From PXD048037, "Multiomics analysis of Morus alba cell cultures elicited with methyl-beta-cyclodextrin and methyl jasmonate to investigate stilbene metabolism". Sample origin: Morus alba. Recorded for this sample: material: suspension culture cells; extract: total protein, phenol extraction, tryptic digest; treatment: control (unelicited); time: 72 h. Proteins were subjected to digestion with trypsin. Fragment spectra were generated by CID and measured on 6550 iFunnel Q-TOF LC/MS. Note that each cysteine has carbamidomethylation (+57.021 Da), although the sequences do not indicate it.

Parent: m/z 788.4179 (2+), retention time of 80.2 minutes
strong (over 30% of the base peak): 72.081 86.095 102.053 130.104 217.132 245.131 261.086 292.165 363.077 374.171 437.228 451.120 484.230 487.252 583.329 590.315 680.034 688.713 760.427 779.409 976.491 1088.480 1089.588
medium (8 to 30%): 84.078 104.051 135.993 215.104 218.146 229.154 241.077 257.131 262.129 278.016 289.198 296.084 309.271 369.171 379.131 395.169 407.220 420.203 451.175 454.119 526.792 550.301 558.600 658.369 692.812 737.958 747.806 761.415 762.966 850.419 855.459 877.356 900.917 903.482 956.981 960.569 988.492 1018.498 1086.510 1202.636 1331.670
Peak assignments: {"y4": 420.203, "y6 +GL": 590.315, "y8 +GL": 760.427, "y10 +SE": 976.491, "y11 +L": 1089.588, "b2 +LM": 245.131, "b3 +E": 374.171, "b4 +L": 487.252, "precursor-H2O++": 779.409, "L/I immonium": 86.095, "M immonium": 104.051}
Peptide call: LMELLSEGLGLESGK (firm)
Mods: none | Formula: C68H118N16O24S | Intensity explained: 31% | Source protein: 1-aminocyclopropane-1-carboxylate oxidase-1-like protein (L484_019158, W9RGR3)